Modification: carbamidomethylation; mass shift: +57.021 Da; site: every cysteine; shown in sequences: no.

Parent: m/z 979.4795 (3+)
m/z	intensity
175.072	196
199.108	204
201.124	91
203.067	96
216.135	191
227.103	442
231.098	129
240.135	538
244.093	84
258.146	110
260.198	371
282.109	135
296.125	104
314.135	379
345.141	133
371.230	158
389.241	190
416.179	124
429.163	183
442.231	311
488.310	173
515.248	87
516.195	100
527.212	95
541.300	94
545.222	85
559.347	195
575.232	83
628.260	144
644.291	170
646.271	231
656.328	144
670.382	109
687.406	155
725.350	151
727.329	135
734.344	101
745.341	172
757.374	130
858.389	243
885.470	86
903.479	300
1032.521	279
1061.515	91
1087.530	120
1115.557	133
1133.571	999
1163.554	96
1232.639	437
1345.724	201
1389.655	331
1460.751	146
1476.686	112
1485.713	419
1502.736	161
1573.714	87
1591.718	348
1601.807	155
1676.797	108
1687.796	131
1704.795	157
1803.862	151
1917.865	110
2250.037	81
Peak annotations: 260.198 y2+, 389.241 y3+, 488.310 y4+, 559.347 y5+, 687.406 y6+, 903.479 y8+, 1032.521 y9+, 1133.571 y10+, 1232.639 y11+, 1345.724 y12+, 1460.751 y13+, 203.067 b2+, 429.163 b4+, 516.195 b5+, 644.291 b6+, 858.389 b8+, 1087.530 b10+, 1476.686 b14+, 1591.718 b15+, 1704.795 b16+, 1803.862 b17+, 2250.037 b21+, 371.230 y3-H2O+, 670.382 y6-NH3+, 885.470 y8-H2O+, 1115.557 y10-H2O+, 282.109 b3-H2O+, 314.135 b6-NH3++, 725.350 b7-H2O+, 1573.714 b15-H2O+, 175.072 a2+, 1676.797 a16+, 199.108 internal PE-CO, 201.124 internal VT, 216.135 internal SK, 227.103 internal PE, 231.098 internal TE, 240.135 internal EK-H2O, 244.093 internal DQ, 258.146 internal EK, 345.141 internal TDQ, 416.179 internal TDQA, 442.231 internal PESK, 541.300 internal PESKV, 656.328 internal PESKVD
Putative peptide: DSPESKVDTKSSNTDLVTETDQAVEKL 99%
Mods: none
Calculated mass: 2935.4146 Da
Precursor error: +0.7 ppm
Share of listed intensity explained: 77%
Bond coverage: 17 of 26
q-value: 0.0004
Protein: Inositol monophosphatase ttx-7 (ttx-7, Q19420)
Organism: Caenorhabditis elegans

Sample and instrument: In terms of species, the sample is from Caenorhabditis elegans. Recorded for this sample: strain: syp-4::ha(ie29); gfp::cosa-1(meIs8); genotype: HA-tagged SYP-4, GFP-tagged COSA-1; material: meiotic nuclei from germline; time: young adult (48 hours after L1); medium: peptone-enriched nematode growth medium with E. coli OP50; treatment: bait: anti-HA antibody (SYP-4::HA); extract: anti-HA immunoprecipitation, in-gel digestion. Proteins were cut into peptides with chymotrypsin.